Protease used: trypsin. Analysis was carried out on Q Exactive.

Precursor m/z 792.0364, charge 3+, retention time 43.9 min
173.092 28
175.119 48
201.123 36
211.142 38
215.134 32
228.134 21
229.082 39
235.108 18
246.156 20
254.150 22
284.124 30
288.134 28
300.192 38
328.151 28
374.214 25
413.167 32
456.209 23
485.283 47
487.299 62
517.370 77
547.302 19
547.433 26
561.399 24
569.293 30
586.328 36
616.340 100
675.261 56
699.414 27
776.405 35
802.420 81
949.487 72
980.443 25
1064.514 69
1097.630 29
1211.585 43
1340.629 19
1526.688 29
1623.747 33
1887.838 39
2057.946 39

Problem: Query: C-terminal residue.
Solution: That is arginine (R).

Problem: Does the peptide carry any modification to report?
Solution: None.

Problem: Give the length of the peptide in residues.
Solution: The peptide has 20 residues.

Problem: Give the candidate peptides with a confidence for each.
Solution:
- SISTYAQPGEEFDFWELQAR (99%)

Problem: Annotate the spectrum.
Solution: 175.119 [y1+] | 246.156 [y2+] | 374.214 [y3+] | 487.299 [y4+] | 616.340 [y5+] | 802.420 [y6+] | 949.487 [y7+] | 1064.514 [y8+] | 1211.585 [y9+] | 1340.629 [y10+] | 1526.688 [y12+] | 1623.747 [y13+] | 201.123 [b2+] | 235.108 [int(YA)] | 284.124 [int(PGE)] | 413.167 [int(PGEE)] | 675.261 [int(PGEEFD)]

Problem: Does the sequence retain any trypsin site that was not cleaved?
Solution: The peptide contains none.

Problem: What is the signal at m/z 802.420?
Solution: m/z 802.420 is assigned as y6+, that is, the last 6 residues (WELQAR), charge 1+.

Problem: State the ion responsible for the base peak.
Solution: The peak at m/z 616.340 comes from y5+, that is, the last 5 residues (ELQAR), charge 1+.